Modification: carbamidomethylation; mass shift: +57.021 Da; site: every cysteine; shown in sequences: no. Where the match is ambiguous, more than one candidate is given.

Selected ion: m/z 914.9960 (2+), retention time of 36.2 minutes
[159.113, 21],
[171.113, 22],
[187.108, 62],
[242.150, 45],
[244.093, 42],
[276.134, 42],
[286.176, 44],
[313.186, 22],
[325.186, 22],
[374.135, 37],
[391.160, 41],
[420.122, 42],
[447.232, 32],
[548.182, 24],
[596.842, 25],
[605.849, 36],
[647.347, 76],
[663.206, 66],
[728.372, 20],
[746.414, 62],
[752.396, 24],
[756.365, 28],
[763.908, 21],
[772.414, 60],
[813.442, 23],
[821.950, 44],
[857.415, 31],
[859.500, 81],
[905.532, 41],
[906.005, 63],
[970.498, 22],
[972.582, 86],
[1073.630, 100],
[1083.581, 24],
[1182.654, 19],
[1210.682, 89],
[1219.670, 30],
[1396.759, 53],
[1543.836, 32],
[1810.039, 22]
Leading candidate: SVVFGEHTLLVTVSGQR
Assignment confidence: 0.99
Modified residues: none | Neutral mass: 1827.977 Da | Residues the ladder does not order: S1-V2, G5-E6, T12-V13, S14-G15, Q16-R17
Peak identities:
1073.630 y10+
1210.682 y11+
972.582 y9+
859.500 y8+
647.347 y6+
187.108 b2+
746.414 y7+
772.414 y14++
1396.759 y13+
286.176 b3+
821.950 y15++
605.849 y11++
1543.836 y14+
447.232 y4+
857.415 b8+
756.365 b7+
596.842 y11-H2O++
1083.581 b10+
813.442 y15-NH3++
970.498 b9+
159.113 a2+
763.908 b15++
728.372 a7+
1182.654 b11+

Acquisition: Source organism: Homo sapiens. The sample: run type: fraction series; strain: Hep3B; material: cells; health: hepatocellular carcinoma; method: Q Exactive, data-dependent LC-MS/MS; fraction: fraction 15. Fragmentation: HCD.